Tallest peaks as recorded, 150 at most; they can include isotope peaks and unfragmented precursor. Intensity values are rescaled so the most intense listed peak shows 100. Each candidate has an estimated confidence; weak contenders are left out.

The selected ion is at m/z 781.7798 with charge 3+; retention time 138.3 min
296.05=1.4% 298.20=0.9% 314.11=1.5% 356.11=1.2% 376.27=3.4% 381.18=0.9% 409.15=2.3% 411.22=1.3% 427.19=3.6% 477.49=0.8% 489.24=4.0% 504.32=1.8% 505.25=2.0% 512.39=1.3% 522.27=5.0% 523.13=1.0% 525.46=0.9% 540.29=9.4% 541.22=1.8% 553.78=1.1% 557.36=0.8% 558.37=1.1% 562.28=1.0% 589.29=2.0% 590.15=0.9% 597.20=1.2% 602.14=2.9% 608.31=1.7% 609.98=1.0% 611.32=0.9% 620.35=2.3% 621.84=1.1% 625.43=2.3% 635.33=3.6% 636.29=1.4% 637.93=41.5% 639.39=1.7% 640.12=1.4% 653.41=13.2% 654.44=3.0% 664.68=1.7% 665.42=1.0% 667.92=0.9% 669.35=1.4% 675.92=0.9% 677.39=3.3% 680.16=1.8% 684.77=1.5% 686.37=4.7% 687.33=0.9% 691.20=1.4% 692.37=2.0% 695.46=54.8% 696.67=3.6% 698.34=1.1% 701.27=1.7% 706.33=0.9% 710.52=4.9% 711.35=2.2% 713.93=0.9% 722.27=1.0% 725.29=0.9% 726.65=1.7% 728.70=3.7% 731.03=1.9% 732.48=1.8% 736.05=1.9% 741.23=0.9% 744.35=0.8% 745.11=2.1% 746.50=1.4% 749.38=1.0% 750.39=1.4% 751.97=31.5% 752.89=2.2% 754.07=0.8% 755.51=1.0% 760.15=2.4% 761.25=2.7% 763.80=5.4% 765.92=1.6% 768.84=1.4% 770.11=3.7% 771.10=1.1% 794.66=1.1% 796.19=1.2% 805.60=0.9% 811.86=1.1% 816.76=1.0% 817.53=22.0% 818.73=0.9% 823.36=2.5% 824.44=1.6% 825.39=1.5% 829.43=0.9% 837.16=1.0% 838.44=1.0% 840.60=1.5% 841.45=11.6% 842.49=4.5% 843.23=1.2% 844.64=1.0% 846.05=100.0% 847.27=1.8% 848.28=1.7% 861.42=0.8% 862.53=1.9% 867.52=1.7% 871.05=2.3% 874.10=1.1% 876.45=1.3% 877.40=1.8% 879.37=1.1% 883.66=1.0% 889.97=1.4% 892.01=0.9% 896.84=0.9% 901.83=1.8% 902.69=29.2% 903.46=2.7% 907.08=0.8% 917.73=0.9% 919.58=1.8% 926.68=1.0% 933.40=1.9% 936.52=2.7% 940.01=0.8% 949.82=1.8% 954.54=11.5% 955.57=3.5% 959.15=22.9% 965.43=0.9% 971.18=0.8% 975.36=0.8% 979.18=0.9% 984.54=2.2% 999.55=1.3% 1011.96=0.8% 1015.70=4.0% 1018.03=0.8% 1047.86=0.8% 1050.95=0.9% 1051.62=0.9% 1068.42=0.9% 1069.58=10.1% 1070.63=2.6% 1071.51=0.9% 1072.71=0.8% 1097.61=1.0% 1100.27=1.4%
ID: ELAILLGMLDPAEK(+229.16)DEK(+229.16) 99%
Modifications: a TMT 6/10/11-plex tag on K14 and a TMT 6/10/11-plex tag on K17; Formula: C99[13C]8H181N21[15N]2O32S; Calculated mass: 2342.3173 Da; Mass error: +0.1 ppm; Intensity explained: 72%; Bonds covered: 13 of 16; Organism: Homo sapiens; Neutral mass: 2342.318 Da
Interpreted peaks: 376.27 y1, 409.15 b4-H2O, 427.19 b4, 489.24 y4 2+, 505.25 y2, 522.27 b5-H2O, 523.13 b5-H2O iso1, 540.29 b5, 541.22 b5 iso1, 589.29 y6 2+, 620.35 y3, 625.43 a6, 635.33 b6-H2O, 636.29 b6-H2O iso1, 637.93 y7 2+, 653.41 b6, 654.44 b6 iso1, 692.37 b7-H2O, 695.46 y8 2+, 710.52 b7, 711.35 b7 iso1, 751.97 y9 2+, 817.53 y10 2+, 841.45 b8, 842.49 b8 iso1, 846.05 y11 2+, 902.69 y12 2+, 936.52 b9-H2O, 954.54 b9, 955.57 b9 iso1, 959.15 y13 2+, 984.54 b16 2+, 1015.70 y14 2+, 1069.58 b10, 1070.63 b10 iso1

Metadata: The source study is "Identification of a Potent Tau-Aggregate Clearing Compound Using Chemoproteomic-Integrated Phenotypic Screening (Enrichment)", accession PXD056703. Sample organism: Homo sapiens. Recorded for this sample: strain: SH-SY5Y; material: cell lysate; extract: streptavidin enrichment of probe-labelled proteins. Proteins were digested with trypsin. Instrument: Orbitrap Fusion Lumos (fragmentation by CID). Fragment m/z values are accurate only to about 0.5.